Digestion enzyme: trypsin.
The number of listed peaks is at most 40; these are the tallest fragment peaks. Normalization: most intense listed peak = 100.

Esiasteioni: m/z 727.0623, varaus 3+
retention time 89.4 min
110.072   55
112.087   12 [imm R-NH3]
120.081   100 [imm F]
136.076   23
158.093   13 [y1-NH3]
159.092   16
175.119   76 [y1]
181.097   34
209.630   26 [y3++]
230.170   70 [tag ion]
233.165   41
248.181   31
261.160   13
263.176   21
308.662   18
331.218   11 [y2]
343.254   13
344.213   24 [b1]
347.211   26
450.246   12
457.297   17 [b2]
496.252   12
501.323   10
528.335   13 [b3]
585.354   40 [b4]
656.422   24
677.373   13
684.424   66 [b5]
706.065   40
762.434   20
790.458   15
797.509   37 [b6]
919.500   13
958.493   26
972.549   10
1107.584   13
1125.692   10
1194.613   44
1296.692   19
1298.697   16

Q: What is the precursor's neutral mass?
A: It comes to 2178.165 Da, via (m/z − 1.00728) × 3.

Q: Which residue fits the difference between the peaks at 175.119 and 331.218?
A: Observed difference: 156.099. Matching residue: arginine (R). Residue mass: 156.101.

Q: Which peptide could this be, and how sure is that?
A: [TMT6plex]-NIAGVIIVDFIDM[Oxidation]DSRR (very high, 99%)

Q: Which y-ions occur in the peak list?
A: y1, y2 and y3.

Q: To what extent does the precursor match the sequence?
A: The theoretical m/z is 727.0629, which gives an error of -0.9 ppm.

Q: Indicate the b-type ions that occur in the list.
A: b1, b2, b3, b4, b5 and b6.

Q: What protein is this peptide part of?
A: Ribonuclease, Rne/Rng family (Synpcc7942_0878, Q31PW1), residues 385 to 401 (shared; other genes: 1).